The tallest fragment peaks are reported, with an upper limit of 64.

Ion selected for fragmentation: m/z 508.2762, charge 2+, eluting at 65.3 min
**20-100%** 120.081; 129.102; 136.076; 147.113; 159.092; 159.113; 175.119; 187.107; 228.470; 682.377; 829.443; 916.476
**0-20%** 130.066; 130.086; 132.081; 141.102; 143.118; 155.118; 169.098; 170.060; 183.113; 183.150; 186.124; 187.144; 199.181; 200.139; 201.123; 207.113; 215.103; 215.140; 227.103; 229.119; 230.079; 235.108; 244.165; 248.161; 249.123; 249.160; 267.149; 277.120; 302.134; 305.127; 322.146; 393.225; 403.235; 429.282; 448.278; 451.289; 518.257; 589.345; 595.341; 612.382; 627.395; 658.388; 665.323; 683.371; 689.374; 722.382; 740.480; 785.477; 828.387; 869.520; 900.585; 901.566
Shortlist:
1. VSFSFSLTK	high, 99%
Chemical formula: C48H74N10O14
Mass error: -0.7 ppm
Explained intensity: 39%
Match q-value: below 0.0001
From protein: Histone-lysine N-methyltransferase SETD2 (SETD2, Q9BYW2)
Observed mass: 1014.538 Da
Assignments: 147.113 = y_1 | 248.161 = y_2 | 448.278 = y_4 | 595.341 = y_5 | 682.377 = y_6 | 829.443 = y_7 | 916.476 = y_8 | 187.107 = b_2 | 129.102 = y_1-H2O | 130.086 = y_1-NH3 | 169.098 = b_2-H2O | 159.113 = a_2 | 120.081 = F immonium

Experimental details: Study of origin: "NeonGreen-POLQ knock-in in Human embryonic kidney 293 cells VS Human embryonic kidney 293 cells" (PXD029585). The biological source of the sample is Homo sapiens. Pull-down of endogenously NeonGreen-tagged DNA polymerase theta (Polθ) from nuclear extracts of HEK-293T knock-in cells to identify its binding partners, compared with the same beads incubated in extracts of untagged parental HEK cells. The study addresses how Polθ repairs DNA double-strand breaks in mitosis and interacts with homologous recombination proteins; three independent experiments were analysed. Proteolytic enzyme: trypsin. The peptide ions were fragmented by HCD; the mass spectrometer was Orbitrap Exploris 480.